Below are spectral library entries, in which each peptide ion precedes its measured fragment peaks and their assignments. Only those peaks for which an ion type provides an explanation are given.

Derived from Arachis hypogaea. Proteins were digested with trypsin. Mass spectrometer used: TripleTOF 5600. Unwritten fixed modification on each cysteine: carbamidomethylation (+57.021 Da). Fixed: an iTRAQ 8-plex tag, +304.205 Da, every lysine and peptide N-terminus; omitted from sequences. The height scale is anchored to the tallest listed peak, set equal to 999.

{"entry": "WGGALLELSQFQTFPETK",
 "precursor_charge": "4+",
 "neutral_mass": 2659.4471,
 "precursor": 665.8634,
 "msms": [[243.133, 160, "int(LE)"], [451.312, 266, "y1"], [463.298, 68, "a1"], [491.289, 151, "b1"], [548.318, 78, "b2"], [552.366, 307, "y2"], [605.331, 272, "b3"], [648.380, 219, "a4"], [663.394, 80, "y3-H2O"], [676.376, 999, "b4"], [681.412, 95, "y3"], [760.447, 68, "y4-H2O"], [778.465, 692, "y4"], [789.463, 674, "b5"], [902.530, 113, "b6"], [903.541, 128, "b6 isotope"], [1031.566, 206, "b7"]]}
Conf.: 99%

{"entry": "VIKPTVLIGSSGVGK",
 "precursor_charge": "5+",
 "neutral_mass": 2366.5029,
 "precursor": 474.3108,
 "msms": [[246.157, 193, "y2-NH3^2+"], [305.210, 533, "whole tag"], [404.277, 999, "b1"], [451.308, 340, "y1"], [508.332, 845, "y2"], [517.365, 248, "b2"], [949.662, 853, "b3"], [1129.755, 275, "b5-H2O"], [1147.756, 145, "b5"], [1218.836, 156, "a6"], [1246.828, 249, "b6"], [1359.911, 181, "b7"]]}
Conf.: 99%

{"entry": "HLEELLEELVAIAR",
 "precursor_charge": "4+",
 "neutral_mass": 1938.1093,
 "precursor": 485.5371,
 "msms": [[229.126, 201, "y2-NH3"], [243.132, 130, "int(LE)"], [246.152, 128, "y2"], [284.195, 48, "int(LVA)"], [342.202, 54, "int(ELV)"], [342.216, 43, "y3-NH3"], [354.166, 43, "int(LEE-H2O)"], [359.246, 216, "y3"], [372.179, 113, "int(LEE)"], [413.249, 48, "y4-NH3"], [430.276, 999, "y4"], [442.250, 87, "y8-NH3^2+"], [442.278, 355, "b1"], [527.364, 46, "a2"], [529.354, 330, "y5"], [555.352, 64, "b2"], [642.423, 120, "y6"], [684.382, 163, "y12-NH3^2+"], [684.404, 119, "b3"], [771.484, 60, "y7"], [813.446, 478, "b4"], [926.522, 651, "b5"], [1039.607, 153, "b6"], [1168.643, 115, "b7"], [1297.671, 98, "b8"]]}
Conf.: 99%